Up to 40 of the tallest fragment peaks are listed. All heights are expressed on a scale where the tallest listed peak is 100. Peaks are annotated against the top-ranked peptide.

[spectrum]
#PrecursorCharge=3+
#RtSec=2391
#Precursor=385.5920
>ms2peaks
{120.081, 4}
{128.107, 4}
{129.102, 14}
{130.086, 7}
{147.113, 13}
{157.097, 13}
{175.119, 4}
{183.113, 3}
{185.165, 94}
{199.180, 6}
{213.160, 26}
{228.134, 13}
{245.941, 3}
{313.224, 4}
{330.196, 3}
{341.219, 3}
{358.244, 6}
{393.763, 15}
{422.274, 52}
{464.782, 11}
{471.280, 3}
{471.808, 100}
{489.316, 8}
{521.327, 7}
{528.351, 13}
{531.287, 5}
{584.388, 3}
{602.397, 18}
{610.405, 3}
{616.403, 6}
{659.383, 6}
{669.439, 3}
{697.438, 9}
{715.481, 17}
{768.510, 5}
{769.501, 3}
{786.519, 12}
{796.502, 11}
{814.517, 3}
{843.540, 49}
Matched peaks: 147.113 y1 | 489.316 y4 | 602.397 y5 | 715.481 y6 | 358.244 y6^2+ | 786.519 y7 | 393.763 y7^2+ | 843.540 y8 | 422.274 y8^2+ | 471.808 y9^2+ | 528.351 y10^2+ | 213.160 b2 | 129.102 y1-18 | 130.086 y1-17 | 584.388 y5-18 | 768.510 y7-18 | 185.165 a2 | 157.097 VG internal | 228.134 VGA internal | 341.219 IVGA internal
Candidate sequences:
- VIVGALLRSVK	0.99
Precursor error: -0.4 ppm; Matched intensity: 83%; Backbone bonds with an ion: 8 of 10; Residues the ladder does not order: R8-V10

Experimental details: Sample details: run type: standard. Fragmentation used: HCD. No biological sample was used; the peptides were synthesised.